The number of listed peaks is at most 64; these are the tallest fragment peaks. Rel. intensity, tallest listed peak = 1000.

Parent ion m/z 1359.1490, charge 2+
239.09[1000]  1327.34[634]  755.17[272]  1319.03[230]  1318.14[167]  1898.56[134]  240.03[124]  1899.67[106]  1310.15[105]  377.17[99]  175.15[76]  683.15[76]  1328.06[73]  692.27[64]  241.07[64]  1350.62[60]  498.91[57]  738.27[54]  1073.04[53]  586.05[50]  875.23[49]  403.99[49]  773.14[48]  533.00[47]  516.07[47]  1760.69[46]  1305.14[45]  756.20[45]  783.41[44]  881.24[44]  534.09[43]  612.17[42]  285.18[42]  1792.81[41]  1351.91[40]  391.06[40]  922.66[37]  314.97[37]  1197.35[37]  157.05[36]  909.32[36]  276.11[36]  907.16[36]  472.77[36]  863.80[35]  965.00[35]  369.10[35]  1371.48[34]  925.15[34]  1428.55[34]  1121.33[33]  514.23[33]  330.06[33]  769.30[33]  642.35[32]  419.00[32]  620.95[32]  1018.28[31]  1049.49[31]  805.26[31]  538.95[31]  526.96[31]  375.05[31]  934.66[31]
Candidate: RQEIIDSM[Oxidation]GENNGFTSMVVLCTTR (prob. 80%); else RQEIIDSMGENNGFTSM[Oxidation]VVLCTTR (prob. 5%)
The site of the modification is ambiguous.
Protein: Putative major head protein (ORF122, F1D1E5)
Location: 188-211
Fragment annotation (best match): {"y1 +R": 175.15, "y2 +T": 276.11, "y3 +T": 377.17, "y6 +VLC": 692.27, "y8 +MV": 922.66, "y13": 1428.55, "b2 +RQ": 285.18, "b6": 755.17, "y1-H2O": 157.05, "b6-NH3": 738.27, "b6 iso1": 756.20}

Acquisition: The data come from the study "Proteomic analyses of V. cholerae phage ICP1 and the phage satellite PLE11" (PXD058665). Species listed for the study: Vibrio cholerae O1 biovar El Tor str. N16961 and Vibrio phage ICP1_2006_E. Recorded for this sample: strain: ICP1_2006_Dha_E deltaCRISPR deltacas2-3; material: purified ICP1 virions; genotype: PLE-negative host; treatment: infection with ICP1_2006_Dha_E deltaCRISPR deltacas2-3 at MOI 2.5. Digestion protease: trypsin. Peptides were fragmented with HCD and the spectra were recorded on Orbitrap Fusion Lumos. The fragment scans are low resolution (about ±0.5 m/z).